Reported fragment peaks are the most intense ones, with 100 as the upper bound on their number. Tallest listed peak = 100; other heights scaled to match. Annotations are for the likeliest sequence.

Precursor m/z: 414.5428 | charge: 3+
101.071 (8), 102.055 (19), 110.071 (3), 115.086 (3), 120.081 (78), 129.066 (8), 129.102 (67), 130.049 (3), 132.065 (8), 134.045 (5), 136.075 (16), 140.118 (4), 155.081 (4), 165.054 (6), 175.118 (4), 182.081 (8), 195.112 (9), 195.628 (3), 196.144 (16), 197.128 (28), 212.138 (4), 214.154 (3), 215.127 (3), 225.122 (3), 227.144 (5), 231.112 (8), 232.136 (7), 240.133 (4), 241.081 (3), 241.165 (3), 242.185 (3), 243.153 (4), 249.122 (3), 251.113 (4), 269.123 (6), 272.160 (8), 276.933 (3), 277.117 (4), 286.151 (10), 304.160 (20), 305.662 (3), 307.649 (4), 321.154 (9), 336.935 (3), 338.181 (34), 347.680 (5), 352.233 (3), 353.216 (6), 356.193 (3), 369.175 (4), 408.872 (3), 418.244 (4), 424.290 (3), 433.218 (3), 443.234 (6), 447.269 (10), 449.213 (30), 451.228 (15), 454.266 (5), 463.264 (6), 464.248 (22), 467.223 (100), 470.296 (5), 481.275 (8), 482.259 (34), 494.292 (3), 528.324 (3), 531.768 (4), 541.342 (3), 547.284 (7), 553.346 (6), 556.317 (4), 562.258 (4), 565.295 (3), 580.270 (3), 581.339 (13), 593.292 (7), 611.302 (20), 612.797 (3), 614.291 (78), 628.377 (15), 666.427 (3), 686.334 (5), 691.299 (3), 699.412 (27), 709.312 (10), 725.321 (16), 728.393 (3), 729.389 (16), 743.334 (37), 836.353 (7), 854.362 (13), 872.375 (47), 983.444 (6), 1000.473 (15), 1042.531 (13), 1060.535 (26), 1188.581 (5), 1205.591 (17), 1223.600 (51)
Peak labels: 101.071: a(1), 102.055: imm E, 120.081: imm F, 136.075: imm Y, 182.081: y(1), 214.154: a(2), 225.122: b(2)-NH3, 242.185: int LK, 249.122: int EF-CO, 277.117: int EF, 286.151: int ER, 305.662: b(5)-H2O 2+, 307.649: y(4) 2+, 321.154: y(2)-NH3, 338.181: y(2), 352.233: b(3)-H2O, 353.216: b(3)-NH3, 433.218: int FER, 449.213: y(3)-H2O, 467.223: y(3), 481.275: b(4)-H2O, 482.259: b(4)-NH3, 562.258: int EFER, 611.302: b(5)-NH3, 614.291: y(4), 725.321: y(5)-H2O, 743.334: y(5), 854.362: y(6)-H2O, 872.375: y(6), 983.444: y(7)-NH3, 1000.473: y(7), 1042.531: b(8)-H2O, 1060.535: b(8)
Top hit: QLKEEFERY, probability 99%
Mods: none
Formula: C56H84N14O18
Calculated monoisotopic mass: 1240.6088 Da
Precursor mass error: -1.8 ppm
Share of listed intensity explained: 54%
Bonds covered: 7 of 8

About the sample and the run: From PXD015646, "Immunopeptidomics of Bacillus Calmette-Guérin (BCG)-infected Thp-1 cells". Conditions of this sample: organism: Homo sapiens infected with Mycobacterium bovis BCG; strain: THP-1; material: macrophage-like cells (PMA-differentiated); treatment: infection with BCG-GFP; extract: HLA class I-bound peptides (W6/32 immunoprecipitation); fraction: pooled odd HPLC fractions. No protease digestion was performed before the peptides were measured. MS used: Orbitrap Fusion Lumos.